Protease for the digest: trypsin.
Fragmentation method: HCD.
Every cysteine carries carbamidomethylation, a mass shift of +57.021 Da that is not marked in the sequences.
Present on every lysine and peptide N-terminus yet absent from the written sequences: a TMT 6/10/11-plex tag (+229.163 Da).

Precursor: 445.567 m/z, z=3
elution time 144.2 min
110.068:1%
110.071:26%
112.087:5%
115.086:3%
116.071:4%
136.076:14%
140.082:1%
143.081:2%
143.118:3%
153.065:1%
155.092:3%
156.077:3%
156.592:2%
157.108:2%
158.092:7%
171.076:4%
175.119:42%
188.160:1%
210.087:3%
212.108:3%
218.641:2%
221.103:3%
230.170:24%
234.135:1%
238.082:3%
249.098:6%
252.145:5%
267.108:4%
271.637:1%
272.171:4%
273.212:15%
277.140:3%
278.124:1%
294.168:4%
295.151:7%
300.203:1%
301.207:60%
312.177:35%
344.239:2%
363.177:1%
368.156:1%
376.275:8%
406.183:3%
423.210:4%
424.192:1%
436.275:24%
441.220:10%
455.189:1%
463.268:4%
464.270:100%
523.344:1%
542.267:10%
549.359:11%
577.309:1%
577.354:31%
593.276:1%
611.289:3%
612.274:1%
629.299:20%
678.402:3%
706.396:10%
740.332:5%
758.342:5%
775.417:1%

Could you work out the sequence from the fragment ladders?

The neutral mass calculated from the precursor m/z 445.567 and charge 3+ is 1333.679 Da.

We read the y series from the C-terminus, starting from water plus a proton (19.018):
y1 175.119: +156.101 = R
y2 312.177: +137.058 = H
y3 441.220: +129.043 = E
y4 542.267: +101.047 = T
y5 629.299: +87.032 = S
y6 758.342: +129.043 = E
MH+ exceeds the last y ion by 576.34, corresponding to a gap that this step does not resolve

b series, reading in from the N-terminus, initial value a proton (1.007):
b1 301.207: +300.200 = A with the terminal +229.16
b2 464.270: +163.063 = Y
b3 577.354: +113.084 = L/I
b4 706.396: +129.042 = E

Matched to AYLESTEHR, 1333.683 Da calc. The masses do not tell L from I, so that choice is not read from the ladders.

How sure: 99%
Fragment matches: 175.119 (y1), 312.177 (y2), 156.592 (y2 2+), 441.220 (y3), 542.267 (y4), 271.637 (y4 2+), 629.299 (y5), 758.342 (y6), 301.207 (b1), 464.270 (b2), 577.354 (b3), 706.396 (b4), 157.108 (y1-H2O), 158.092 (y1-NH3), 294.168 (y2-H2O), 295.151 (y2-NH3), 423.210 (y3-H2O), 424.192 (y3-NH3), 212.108 (y3-H2O 2+), 611.289 (y5-H2O), 612.274 (y5-NH3), 740.332 (y6-H2O), 775.417 (b5-H2O), 273.212 (a1), 436.275 (a2), 549.359 (a3), 678.402 (a4), 249.098 (internal EH-H2O), 267.108 (internal EH), 368.156 (internal TEH), 455.189 (internal STEH), 110.071 (immonium H), 112.087 (immonium R-NH3), 136.076 (immonium Y), 230.170 (whole tag)